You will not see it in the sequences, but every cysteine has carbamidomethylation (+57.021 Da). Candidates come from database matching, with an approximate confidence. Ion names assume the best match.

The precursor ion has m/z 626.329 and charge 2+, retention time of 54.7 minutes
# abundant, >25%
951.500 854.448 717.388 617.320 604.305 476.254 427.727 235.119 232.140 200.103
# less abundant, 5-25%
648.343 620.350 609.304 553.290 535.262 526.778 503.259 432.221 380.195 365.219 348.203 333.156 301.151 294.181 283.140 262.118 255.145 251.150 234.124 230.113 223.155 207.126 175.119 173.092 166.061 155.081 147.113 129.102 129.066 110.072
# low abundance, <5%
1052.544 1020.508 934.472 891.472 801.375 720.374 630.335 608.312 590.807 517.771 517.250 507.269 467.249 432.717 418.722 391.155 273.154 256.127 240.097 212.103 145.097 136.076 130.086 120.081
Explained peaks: 110.072 Imm-H, 129.066 b2, 145.097 internal-AT-28, 155.081 internal-AT-18, 173.092 internal-AT, 175.119 y1, 200.103 b3, 207.126 internal-PH-28, 212.103 internal-GAT-18, 223.155 internal-HI-28, 230.113 internal-GAT, 232.140 y2, 235.119 internal-PH, 251.150 internal-HI, 273.154 a4, 283.140 b4-18, 301.151 b4, 348.203 internal-PHI, 380.195 b5-18, 418.722 y8-18(2+), 427.727 y8(2+), 432.221 y4, 467.249 y9-18(2+), 476.254 y9(2+), 503.259 y5, 507.269 a6, 517.250 b6-18, 517.771 y10-18(2+), 526.778 y10(2+), 535.262 b6, 553.290 y11-18(2+), 590.807 y12(2+), 604.305 y6, 617.320 precursor-18(2+), 620.350 a7, 630.335 b7-18, 648.343 b7, 717.388 y7, 854.448 y8, 891.472 b10, 934.472 y9-17, 951.500 y9, 1020.508 b11, 1052.544 y10
Sequence: AGATPHITAAEGR (prob. 90%)
Modified residues: none
Formula: C52H86N18O18
Explained intensity: 83%
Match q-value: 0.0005
Taxon: Mus musculus
Measured neutral mass: 1250.643 Da
Termini: one end was not made by the enzyme

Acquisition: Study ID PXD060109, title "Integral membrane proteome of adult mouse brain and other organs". Sampled organism(s): Mus musculus. Conditions of this sample: genotype: wild type; material: heart; extract: integral membrane fraction (carbonate-extracted); time: adult. Digest: trypsin.